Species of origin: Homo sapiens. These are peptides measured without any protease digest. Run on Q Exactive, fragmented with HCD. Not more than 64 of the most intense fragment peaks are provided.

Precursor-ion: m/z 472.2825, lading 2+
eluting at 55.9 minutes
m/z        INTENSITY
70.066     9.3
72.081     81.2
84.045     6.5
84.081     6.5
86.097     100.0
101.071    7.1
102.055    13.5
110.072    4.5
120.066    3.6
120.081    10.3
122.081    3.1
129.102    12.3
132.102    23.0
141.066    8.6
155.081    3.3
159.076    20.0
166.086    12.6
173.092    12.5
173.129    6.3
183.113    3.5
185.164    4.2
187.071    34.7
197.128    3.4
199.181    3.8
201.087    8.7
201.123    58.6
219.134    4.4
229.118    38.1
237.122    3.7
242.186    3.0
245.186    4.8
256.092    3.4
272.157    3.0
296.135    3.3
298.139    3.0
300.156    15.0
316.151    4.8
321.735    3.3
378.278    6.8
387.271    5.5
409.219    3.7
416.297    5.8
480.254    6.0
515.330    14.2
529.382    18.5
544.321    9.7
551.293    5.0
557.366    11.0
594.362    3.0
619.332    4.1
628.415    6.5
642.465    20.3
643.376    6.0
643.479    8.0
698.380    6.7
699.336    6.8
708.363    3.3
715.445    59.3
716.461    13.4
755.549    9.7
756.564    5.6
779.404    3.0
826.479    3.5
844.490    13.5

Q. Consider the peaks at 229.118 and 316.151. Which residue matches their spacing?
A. Difference 87.033, in line with serine (S) (residue mass 87.032).

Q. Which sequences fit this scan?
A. VESIQRVL
Conf.: 0.99

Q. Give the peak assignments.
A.
  72.08 immonium V
  84.05 immonium E-H2O
  86.10 immonium L/I
  101.07 immonium Q
  102.06 immonium E
  132.10 y1
  201.12 a2
  229.12 b2
  298.14 b3-H2O
  316.15 b3
  387.27 y3
  515.33 y4
  628.42 y5
  715.45 y6
  826.48 y7-H2O
  844.49 y7

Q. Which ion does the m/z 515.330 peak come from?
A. The identity of the m/z 515.330 peak is y4: the last 4 residues (QRVL), charge 1+.